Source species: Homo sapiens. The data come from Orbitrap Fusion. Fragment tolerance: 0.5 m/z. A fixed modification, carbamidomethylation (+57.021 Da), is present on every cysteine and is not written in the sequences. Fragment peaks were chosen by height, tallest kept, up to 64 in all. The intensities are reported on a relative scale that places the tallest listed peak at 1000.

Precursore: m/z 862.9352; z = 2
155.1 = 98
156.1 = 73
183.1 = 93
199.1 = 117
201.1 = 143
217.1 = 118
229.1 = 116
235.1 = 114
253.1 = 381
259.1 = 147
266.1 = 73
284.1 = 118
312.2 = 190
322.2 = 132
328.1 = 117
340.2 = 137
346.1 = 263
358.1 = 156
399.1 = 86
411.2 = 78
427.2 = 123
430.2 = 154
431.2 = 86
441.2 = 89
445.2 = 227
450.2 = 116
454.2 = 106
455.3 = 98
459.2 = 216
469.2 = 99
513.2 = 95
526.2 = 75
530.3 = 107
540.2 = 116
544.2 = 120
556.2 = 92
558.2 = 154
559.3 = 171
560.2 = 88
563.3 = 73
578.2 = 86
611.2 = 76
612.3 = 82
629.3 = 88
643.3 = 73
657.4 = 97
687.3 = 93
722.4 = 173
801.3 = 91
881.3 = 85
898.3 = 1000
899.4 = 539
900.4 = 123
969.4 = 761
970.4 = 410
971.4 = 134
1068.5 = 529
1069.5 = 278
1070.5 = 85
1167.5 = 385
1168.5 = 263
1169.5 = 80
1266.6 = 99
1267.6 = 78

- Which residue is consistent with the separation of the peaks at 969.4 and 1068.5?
  A difference of 99.1 is observed; it matches valine (V), residue mass 99.1.

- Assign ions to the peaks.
  155.1 -> y1, 430.2 -> y4, 559.3 -> y5, 687.3 -> y6, 801.3 -> y7, 898.3 -> y8, 969.4 -> y9, 1068.5 -> y10, 1167.5 -> y11, 1266.6 -> y12, 201.1 -> b2, 459.2 -> b4, 558.2 -> b5, 657.4 -> b6, 881.3 -> y8-NH3, 183.1 -> b2-H2O, 312.2 -> b3-H2O, 441.2 -> b4-H2O, 540.2 -> b5-H2O, 530.3 -> a5, 629.3 -> a6, 899.4 -> y8 13C, 970.4 -> y9 13C, 1069.5 -> y10 13C, 1168.5 -> y11 13C

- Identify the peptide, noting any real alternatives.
  1) LSEEVVVAPNQESGMK[Label:13C(6)15N(2)]	99%

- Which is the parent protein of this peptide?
  Zinc finger CCCH domain-containing protein 14 (ZC3H14, Q6PJT7), residues 474 to 489.